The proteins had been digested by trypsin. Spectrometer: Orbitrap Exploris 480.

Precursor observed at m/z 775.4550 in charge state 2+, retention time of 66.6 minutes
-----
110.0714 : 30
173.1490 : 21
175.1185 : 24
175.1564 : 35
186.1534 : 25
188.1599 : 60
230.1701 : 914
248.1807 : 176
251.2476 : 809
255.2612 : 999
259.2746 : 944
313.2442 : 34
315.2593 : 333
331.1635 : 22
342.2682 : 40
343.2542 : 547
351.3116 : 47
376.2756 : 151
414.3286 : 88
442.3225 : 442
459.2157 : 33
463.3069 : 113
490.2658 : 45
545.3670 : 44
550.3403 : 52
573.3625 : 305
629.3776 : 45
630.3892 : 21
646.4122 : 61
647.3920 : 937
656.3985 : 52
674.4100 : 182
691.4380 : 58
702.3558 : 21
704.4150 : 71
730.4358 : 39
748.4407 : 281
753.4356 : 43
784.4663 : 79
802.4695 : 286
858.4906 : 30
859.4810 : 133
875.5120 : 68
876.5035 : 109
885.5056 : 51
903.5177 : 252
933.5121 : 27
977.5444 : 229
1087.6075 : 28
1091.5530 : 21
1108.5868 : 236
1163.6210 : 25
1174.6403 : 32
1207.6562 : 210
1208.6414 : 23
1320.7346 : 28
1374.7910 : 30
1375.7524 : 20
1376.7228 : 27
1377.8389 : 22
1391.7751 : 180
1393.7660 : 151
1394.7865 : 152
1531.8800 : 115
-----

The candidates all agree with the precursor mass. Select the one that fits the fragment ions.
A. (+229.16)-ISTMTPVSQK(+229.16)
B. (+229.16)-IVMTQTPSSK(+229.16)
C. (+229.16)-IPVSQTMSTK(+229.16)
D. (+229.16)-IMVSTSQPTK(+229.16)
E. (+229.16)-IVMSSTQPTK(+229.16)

Option B. How many b and y ions match? 4 for A, 17 for B, 4 for C, 6 for D and 8 for E.

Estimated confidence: confident
Matched peaks: 376.2756 -> y1+, 463.3069 -> y2+, 550.3403 -> y3+, 647.3920 -> y4+, 748.4407 -> y5+, 876.5035 -> y6+, 977.5444 -> y7+, 1108.5868 -> y8+, 1207.6562 -> y9+, 343.2542 -> b1+, 442.3225 -> b2+, 573.3625 -> b3+, 674.4100 -> b4+, 802.4695 -> b5+, 903.5177 -> b6+, 1087.6075 -> b8+, 1174.6403 -> b9+, 629.3776 -> y4-H2O+, 730.4358 -> y5-H2O+, 858.4906 -> y6-H2O+, 1091.5530 -> y8-NH3+, 656.3985 -> b4-H2O+, 784.4663 -> b5-H2O+, 885.5056 -> b6-H2O+, 315.2593 -> a1+, 414.3286 -> a2+, 545.3670 -> a3+, 646.4122 -> a4+, 331.1635 -> int. TQT, 230.1701 -> intact tag